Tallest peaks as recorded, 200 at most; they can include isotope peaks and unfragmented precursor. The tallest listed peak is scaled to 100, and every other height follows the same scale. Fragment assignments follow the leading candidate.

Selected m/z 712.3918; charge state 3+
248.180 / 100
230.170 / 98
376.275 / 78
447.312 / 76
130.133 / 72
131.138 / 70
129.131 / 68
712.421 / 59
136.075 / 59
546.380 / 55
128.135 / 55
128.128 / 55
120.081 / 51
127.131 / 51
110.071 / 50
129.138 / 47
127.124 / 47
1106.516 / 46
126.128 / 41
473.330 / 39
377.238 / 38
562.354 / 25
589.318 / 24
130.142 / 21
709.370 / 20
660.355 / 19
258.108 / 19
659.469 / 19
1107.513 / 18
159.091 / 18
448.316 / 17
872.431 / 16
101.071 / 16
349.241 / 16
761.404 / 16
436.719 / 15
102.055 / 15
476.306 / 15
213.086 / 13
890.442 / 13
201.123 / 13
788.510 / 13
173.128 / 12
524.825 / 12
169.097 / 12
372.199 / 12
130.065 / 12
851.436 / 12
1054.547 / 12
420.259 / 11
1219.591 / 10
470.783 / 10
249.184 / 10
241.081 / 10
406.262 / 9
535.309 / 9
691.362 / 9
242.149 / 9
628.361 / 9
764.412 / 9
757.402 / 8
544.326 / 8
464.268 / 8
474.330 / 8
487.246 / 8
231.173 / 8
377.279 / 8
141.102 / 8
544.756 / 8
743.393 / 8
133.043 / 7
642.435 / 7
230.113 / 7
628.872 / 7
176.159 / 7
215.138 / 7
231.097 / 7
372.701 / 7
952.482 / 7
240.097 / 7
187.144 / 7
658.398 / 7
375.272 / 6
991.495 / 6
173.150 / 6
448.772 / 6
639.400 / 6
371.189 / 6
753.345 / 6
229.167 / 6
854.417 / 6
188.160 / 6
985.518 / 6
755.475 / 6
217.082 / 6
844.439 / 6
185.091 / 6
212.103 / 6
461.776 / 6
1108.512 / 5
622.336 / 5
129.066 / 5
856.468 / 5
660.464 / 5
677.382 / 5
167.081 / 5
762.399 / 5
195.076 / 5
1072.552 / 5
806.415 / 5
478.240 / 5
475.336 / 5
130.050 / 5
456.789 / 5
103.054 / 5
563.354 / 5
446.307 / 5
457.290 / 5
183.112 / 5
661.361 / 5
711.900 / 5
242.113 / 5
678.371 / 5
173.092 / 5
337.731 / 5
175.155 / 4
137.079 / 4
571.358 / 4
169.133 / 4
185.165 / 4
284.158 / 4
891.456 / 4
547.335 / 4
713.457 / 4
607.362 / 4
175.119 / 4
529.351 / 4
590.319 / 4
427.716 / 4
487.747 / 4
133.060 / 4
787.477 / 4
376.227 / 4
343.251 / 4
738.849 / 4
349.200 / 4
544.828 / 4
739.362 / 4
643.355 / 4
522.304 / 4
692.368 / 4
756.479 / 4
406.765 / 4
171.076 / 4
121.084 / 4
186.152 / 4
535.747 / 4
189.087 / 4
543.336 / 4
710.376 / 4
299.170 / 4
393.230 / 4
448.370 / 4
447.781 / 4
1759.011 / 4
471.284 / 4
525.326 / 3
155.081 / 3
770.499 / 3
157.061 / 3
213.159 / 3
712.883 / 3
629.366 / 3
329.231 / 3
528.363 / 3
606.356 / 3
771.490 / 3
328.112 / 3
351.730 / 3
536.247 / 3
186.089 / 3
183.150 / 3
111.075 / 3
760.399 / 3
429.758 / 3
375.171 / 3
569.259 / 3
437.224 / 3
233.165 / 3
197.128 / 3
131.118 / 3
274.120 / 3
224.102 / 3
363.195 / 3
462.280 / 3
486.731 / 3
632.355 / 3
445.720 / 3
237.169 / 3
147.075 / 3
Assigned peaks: y1 +K(tmt) = 376.275; y2 +A = 447.312; y3 +V = 546.380; y4 +L = 659.469; y5 +E = 788.510; b1 +(tmt)-F = 377.238; b3 +PD = 589.318; b4 +A = 660.355; b5 +T = 761.404; b6 +E = 890.442; b7 +T = 991.495; b8 +D = 1106.516; b9 +L = 1219.591; y3-NH3 = 529.351; y4-NH3 = 642.435; y5-H2O = 770.499; y5-NH3 = 771.490; b5-H2O = 743.393; b6-H2O = 872.431; a1 = 349.241; a4 = 632.355; int LQE = 371.189; imm Q = 101.071; imm E = 102.055; imm F = 120.081; cleaved tag = 230.170; reporter ion = 126.128; reporter ion = 127.124; reporter ion = 127.131; reporter ion = 128.128; reporter ion = 128.135; reporter ion = 129.131; reporter ion = 129.138; reporter ion = 130.133; reporter ion = 130.142; reporter ion = 131.138; imm F iso1 = 121.084; cleaved tag iso1 = 231.173; y1 iso1 = 377.279; y2 iso1 = 448.316; b3 iso1 = 590.319; b4 iso1 = 661.361; b8 iso1 = 1107.513; b8 iso2 = 1108.512
Best candidate: (tmt)-FPDATETDLQELVAK(tmt)
Certainty: 0.99
Chemical formula: C90[13C]8H157N19[15N]2O31; Calculated monoisotopic mass: 2134.1563 Da; Precursor mass error: -1.3 ppm; Bonds covered: 13 of 14; Order not fixed by the main ion series: P2-D3

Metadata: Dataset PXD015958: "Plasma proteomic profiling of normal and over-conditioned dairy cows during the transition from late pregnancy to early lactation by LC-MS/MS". The analysed material came from Bos taurus. Sample conditions: strain: Holstein; material: blood plasma. Protein digestion was performed with trypsin. The peptides were measured on Q Exactive Plus.